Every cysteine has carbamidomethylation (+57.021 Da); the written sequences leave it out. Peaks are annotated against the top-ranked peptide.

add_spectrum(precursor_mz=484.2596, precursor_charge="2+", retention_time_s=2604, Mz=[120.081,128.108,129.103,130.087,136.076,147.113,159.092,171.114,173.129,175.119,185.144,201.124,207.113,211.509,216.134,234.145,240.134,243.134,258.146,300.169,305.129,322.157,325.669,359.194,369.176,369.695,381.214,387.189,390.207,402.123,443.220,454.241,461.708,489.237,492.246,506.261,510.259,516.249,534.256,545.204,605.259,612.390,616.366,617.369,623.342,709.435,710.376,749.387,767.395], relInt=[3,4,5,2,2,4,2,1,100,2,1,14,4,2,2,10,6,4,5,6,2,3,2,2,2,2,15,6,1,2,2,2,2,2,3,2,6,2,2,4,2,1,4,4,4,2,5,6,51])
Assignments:
ion	m/z
y1	147.113
y2	234.145
y3	381.214
y4	510.259
y5	623.342
y6	710.376
y7	767.395
b2	201.124
b3	258.146
y1-H2O	129.103
y1-NH3	130.087
y2-H2O	216.134
y4-H2O	492.246
y7-H2O	749.387
b3-H2O	240.134
a2	173.129
int(LG)	171.114
int(LE)	243.134
int(GSLE)	387.189
F immonium	120.081
ID: SLGSLEFSK (secure)
PTMs: none
Elemental formula: C43H70N10O15
Calculated monoisotopic mass: 966.5022 Da
Matched intensity: 78%
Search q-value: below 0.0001
Protein match: Aminotransferase (BruAb1_1276, Q57CM1)
Position in protein: 335-343
Species: Brucella abortus
Stretches of unproven order: S1-L2

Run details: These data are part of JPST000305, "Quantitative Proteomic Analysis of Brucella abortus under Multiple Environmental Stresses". The sample derives from Brucella abortus. Conditions of this sample: strain: 104-M; material: cells. The sample was digested using trypsin. Acquisition was done on Q Exactive.